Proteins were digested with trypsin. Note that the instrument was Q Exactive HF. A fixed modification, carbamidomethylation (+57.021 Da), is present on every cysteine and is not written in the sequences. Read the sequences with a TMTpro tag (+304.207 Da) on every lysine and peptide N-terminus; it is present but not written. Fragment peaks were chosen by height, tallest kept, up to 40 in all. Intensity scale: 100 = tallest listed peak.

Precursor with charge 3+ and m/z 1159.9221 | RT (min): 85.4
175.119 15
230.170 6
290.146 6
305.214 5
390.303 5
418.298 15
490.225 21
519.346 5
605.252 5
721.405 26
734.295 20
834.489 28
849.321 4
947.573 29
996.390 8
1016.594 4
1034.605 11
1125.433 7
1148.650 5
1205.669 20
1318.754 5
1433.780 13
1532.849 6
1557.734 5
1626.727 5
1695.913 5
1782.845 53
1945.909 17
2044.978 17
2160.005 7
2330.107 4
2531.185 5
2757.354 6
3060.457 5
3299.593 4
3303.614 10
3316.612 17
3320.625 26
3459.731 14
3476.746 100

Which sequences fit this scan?
* ITSDLLSNGIDVYPQKEFDEDAEDR (0.99)

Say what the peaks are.
| m/z | ion |
|---|---|
| 175.119 | y1+ |
| 290.146 | y2+ |
| 305.214 | whole tag |
| 390.303 | a1+ |
| 418.298 | b1+ |
| 490.225 | y4+ |
| 519.346 | b2+ |
| 605.252 | y5+ |
| 721.405 | b4+ |
| 734.295 | y6+ |
| 834.489 | b5+ |
| 849.321 | y7+ |
| 947.573 | b6+ |
| 996.390 | y8+ |
| 1016.594 | b7-H2O+ |
| 1034.605 | b7+ |
| 1125.433 | y9+ |
| 1148.650 | b8+ |
| 1205.669 | b9+ |
| 1318.754 | b10+ |
| 1433.780 | b11+ |
| 1532.849 | b12+ |
| 1557.734 | y10+ |
| 1695.913 | b13+ |
| 1782.845 | y12+ |
| 1945.909 | y13+ |
| 2044.978 | y14+ |
| 2160.005 | y15+ |
| 2330.107 | y17+ |
| 2531.185 | y19+ |
| 2757.354 | y21+ |
| 3060.457 | y24+ |
| 3303.614 | b24+ |

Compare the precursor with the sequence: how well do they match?
Since the calculated m/z is 1159.9221, the error works out to 0.0 ppm.

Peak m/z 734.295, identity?
The identity of the m/z 734.295 peak is y6+: the last 6 residues (EDAEDR), charge 1+.

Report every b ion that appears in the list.
b1, b2, b4, b5, b6, b7, b8, b9, b10, b11, b12, b13 and b24.

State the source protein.
Septin-9 (Sept9, B2GVB4), residues 426 to 450 (other genes whose proteins hold it: 1).